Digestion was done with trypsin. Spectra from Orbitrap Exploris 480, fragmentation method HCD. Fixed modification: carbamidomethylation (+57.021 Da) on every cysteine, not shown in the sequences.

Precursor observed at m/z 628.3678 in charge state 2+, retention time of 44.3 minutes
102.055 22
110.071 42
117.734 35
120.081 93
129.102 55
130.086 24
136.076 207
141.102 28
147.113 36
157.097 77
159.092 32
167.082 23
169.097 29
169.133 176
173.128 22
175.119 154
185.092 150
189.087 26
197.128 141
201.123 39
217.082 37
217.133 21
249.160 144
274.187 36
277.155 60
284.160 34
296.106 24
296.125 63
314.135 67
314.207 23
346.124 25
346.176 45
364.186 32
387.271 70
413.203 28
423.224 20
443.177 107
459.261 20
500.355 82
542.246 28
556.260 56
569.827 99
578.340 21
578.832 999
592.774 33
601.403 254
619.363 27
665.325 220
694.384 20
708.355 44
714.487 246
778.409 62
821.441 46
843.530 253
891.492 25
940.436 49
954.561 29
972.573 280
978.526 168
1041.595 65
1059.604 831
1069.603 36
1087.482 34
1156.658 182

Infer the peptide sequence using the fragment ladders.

Precursor at m/z 628.3678 and 2+, hence neutral mass 1254.721 Da.

With water plus a proton (19.018) as the starting point, the y ladder from the C-terminus reads:
y1 175.119: +156.101 = R
y2 274.187: +99.068 = V
y3 387.271: +113.084 = L/I
y4 500.355: +113.084 = L/I
y5 601.403: +101.048 = T
y6 714.487: +113.084 = L/I
y7 843.530: +129.043 = possibly E
y8 972.573: +129.043 = E
y9 1059.604: +87.031 = S
y10 1156.658: +97.054 = P
Beyond the last y ion, up to the whole peptide (MH+): 99.07 = V

Beginning at a proton (1.007), read the b ions from the N-terminus:
b2 197.128: +196.121 = possibly P + V (order not shown)
b3 284.160: +87.032 = S
b4 413.203: +129.043 = E
b5 542.246: +129.043 = possibly E

The steps fix VPSE<gap 129.043>LTLLVR, where a mass stands for residues that they leave open. Read L as L or I.

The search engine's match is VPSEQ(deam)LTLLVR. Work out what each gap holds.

129.043: Q(deam), 129.043 by calculation
Calculated mass 1254.718 Da; observed 1254.721 Da.

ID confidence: confident
Interpreted peaks:
| m/z | ion |
|---|---|
| 102.055 | imm E |
| 157.097 | int. PS-CO |
| 167.082 | int. PS-H2O |
| 169.133 | a2 |
| 175.119 | y1 |
| 185.092 | int. PS |
| 189.087 | int. SE-CO |
| 197.128 | b2 |
| 217.082 | int. SE |
| 274.187 | y2 |
| 284.160 | b3 |
| 296.125 | int. PSE-H2O |
| 314.135 | int. PSE |
| 346.124 | int. SEQ(deam) |
| 387.271 | y3 |
| 413.203 | b4 |
| 443.177 | int. PSEQ(deam) |
| 500.355 | y4 |
| 542.246 | b5 |
| 556.260 | int. PSEQ(deam)L |
| 569.827 | y10-H2O(2+) |
| 578.832 | y10(2+) |
| 601.403 | y5 |
| 619.363 | p-H2O(2+) |
| 714.487 | y6 |
| 843.530 | y7 |
| 954.561 | y8-H2O |
| 972.573 | y8 |
| 1041.595 | y9-H2O |
| 1059.604 | y9 |
| 1156.658 | y10 |